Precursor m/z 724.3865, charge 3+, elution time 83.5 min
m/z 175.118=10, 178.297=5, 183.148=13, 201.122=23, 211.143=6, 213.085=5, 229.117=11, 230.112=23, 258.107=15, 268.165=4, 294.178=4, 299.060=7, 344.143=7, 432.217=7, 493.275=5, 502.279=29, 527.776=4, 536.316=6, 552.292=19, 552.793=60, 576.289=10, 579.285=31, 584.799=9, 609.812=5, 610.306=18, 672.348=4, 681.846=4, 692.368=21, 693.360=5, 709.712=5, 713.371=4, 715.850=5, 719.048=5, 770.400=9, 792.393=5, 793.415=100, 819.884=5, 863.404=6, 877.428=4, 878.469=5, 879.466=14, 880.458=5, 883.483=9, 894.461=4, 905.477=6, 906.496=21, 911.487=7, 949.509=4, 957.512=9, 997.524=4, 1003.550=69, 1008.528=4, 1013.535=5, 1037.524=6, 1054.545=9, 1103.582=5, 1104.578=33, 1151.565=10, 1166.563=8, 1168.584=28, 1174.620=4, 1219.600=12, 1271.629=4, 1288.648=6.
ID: AENGK(cm)LVINGNPITIFQER (likely)
Fragment assignments: 175.118: y1, 183.148: int PI-CO, 211.143: int PI, 230.112: int QE-CO, 258.107: int QE, 432.217: y3, 493.275: y8-H2O++, 502.279: y8++, 527.776: b10++, 576.289: b11-NH3++, 579.285: y4, 584.799: b11++, 692.368: y5, 770.400: b7, 793.415: y6, 883.483: b8, 906.496: y7, 997.524: b9, 1003.550: y8, 1037.524: b10-NH3, 1054.545: b10, 1151.565: b11-NH3, 1168.584: b11, 1174.620: y10, 1271.629: y11-NH3, 1288.648: y11

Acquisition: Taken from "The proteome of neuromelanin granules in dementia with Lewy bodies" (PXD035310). Organism of origin: Homo sapiens. Protein digestion was performed with trypsin. Note that the data were acquired on Orbitrap Fusion Lumos with HCD fragmentation.